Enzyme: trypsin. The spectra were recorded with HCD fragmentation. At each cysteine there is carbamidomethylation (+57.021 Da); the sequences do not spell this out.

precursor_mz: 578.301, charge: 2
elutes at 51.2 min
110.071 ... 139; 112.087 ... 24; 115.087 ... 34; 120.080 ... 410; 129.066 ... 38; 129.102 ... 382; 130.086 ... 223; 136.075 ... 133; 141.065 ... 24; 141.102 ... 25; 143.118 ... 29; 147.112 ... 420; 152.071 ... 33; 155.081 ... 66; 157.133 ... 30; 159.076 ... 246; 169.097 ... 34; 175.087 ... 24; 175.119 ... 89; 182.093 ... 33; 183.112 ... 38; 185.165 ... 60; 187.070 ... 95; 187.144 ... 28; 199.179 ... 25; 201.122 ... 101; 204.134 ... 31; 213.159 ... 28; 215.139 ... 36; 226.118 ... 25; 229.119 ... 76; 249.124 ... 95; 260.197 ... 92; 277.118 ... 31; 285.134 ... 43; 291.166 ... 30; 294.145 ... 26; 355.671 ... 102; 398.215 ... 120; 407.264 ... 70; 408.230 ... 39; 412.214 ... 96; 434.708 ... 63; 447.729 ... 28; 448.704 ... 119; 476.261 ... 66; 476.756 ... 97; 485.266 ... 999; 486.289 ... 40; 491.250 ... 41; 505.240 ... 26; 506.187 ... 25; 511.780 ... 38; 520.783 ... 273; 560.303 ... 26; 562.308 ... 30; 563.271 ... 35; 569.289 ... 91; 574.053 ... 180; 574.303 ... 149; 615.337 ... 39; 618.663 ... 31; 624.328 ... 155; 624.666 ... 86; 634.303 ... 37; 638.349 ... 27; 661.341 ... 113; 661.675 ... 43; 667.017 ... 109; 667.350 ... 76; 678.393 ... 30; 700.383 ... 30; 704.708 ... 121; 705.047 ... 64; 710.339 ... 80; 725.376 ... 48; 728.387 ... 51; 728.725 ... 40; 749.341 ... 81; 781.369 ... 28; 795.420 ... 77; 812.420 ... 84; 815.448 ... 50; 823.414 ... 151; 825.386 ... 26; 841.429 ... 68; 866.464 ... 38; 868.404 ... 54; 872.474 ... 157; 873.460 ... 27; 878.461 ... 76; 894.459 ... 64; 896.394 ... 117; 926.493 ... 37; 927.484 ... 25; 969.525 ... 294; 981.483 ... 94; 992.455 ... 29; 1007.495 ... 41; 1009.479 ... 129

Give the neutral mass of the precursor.
1154.587 Da, calculated as (m/z − 1.00728) × 2.

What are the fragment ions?
y1 +K 147.11; y2 +I 260.20; y3 +F 407.26; y5 +RD 678.39; y6 +H 815.45; y6²⁺ 408.23; y7 +G 872.47; y8 +P 969.53; y8²⁺ 485.27; y9²⁺ +A 520.78; b2 +DA 187.07; b6 634.30; b7 +D 749.34; b8 +F 896.39; b8²⁺ 448.70; b9 +I 1009.48; b9²⁺ 505.24; y1-H2O 129.10; y1-NH3 130.09; y8-H2O²⁺ 476.26; y8-NH3²⁺ 476.76; y9-H2O²⁺ 511.78; b9-NH3 992.46; a2 159.08; a8 868.40; a9 981.48; prec-H2O²⁺ 569.29; int(AP-CO) 141.10; int(PG) 155.08; int(AP) 169.10; int(APG) 226.12; int(PGHRD) 563.27; int(PGHRDF) 710.34; imm(H) 110.07; imm(R-NH3) 112.09; imm(F) 120.08

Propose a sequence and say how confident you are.
DAPGHRDFIK - almost certain

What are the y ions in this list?
y1, y2, y3, y5, y6, y7, y8 and y9.

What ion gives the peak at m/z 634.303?
m/z 634.303 is due to b6, that is, the first 6 residues (DAPGHR), charge 1+.

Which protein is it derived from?
Elongation factor 1-alpha 1 (EEF1A1, P68104, Homo sapiens), residues 91 to 100 (not unique: other genes encoding it, 4).